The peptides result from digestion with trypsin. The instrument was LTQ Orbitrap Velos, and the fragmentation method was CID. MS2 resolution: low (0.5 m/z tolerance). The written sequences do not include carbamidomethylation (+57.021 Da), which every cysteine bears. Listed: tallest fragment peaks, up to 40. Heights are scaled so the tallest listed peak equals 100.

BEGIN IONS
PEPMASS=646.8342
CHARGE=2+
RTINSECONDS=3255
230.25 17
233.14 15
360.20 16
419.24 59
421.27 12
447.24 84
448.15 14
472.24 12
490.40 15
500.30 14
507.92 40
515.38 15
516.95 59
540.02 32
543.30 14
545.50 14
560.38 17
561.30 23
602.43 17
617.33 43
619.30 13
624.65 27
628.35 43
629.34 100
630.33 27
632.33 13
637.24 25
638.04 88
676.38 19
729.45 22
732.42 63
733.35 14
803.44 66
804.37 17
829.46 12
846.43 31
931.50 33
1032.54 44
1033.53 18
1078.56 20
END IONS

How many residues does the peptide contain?
12 amino acid residues.

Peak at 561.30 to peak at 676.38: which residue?
Taking the difference yields 115.08, in agreement with aspartate (D), residue mass 115.03.

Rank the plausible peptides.
FLTQADGISANR - 99%

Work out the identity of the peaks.
m/z 360.20: y3
m/z 447.24: y4
m/z 560.38: y5
m/z 617.33: y6
m/z 732.42: y7
m/z 803.44: y8
m/z 931.50: y9
m/z 1032.54: y10
m/z 516.95: y10 2+
m/z 490.40: b4
m/z 561.30: b5
m/z 676.38: b6
m/z 846.43: b8
m/z 472.24: b4-H2O
m/z 829.46: b8-NH3
m/z 233.14: a2
m/z 543.30: b5-H2O or y5-NH3
m/z 638.04: precursor-H2O 2+
m/z 448.15: y4 M+1
m/z 804.37: y8 M+1
m/z 1033.53: y10 M+1

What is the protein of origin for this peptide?
3-hydroxyacyl-CoA dehydrogenase (MXAN_5136, Q1D233), residues 666 to 677.

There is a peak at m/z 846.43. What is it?
You are looking at b8 at m/z 846.43, which corresponds to the first 8 residues (FLTQADGI), charge 1+.